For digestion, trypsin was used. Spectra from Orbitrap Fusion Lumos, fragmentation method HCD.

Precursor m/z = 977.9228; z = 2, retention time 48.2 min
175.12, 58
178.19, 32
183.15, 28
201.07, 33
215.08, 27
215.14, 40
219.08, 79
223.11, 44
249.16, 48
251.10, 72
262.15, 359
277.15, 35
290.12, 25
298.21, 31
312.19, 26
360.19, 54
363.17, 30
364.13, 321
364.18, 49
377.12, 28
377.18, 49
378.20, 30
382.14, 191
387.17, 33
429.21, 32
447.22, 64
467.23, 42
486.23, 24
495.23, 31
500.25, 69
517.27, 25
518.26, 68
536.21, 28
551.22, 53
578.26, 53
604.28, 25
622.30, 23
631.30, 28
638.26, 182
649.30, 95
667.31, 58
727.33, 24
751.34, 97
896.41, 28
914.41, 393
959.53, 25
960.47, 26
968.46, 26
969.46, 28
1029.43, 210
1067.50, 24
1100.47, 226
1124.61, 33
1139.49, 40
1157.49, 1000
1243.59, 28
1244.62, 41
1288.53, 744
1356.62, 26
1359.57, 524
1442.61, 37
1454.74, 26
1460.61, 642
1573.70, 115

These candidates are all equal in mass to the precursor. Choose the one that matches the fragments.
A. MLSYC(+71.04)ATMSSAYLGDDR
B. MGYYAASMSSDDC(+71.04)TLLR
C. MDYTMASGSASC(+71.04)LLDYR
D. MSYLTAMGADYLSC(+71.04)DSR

MSYLTAMGADYLSC(+71.04)DSR, labeled D.

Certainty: fairly high
Fragment annotation: 175.12 -> y1, 201.07 -> b2-H2O, 215.14 -> int(LT), 219.08 -> b2, 223.11 -> int(SY-CO), 249.16 -> int(YL-CO), 251.10 -> int(SY), 262.15 -> y2, 277.15 -> int(YL), 360.19 -> int(YLT-H2O), 364.13 -> b3-H2O, 364.18 -> int(SYL), 377.18 -> y3, 378.20 -> int(YLT), 382.14 -> b3, 467.23 -> a4, 495.23 -> b4, 551.22 -> y4, 578.26 -> b5-H2O, 638.26 -> y5, 649.30 -> b6-H2O, 667.31 -> b6, 751.34 -> y6, 914.41 -> y7, 1029.43 -> y8, 1100.47 -> y9, 1139.49 -> y10-H2O, 1157.49 -> y10, 1288.53 -> y11, 1359.57 -> y12, 1442.61 -> y13-H2O, 1460.61 -> y13, 1573.70 -> y14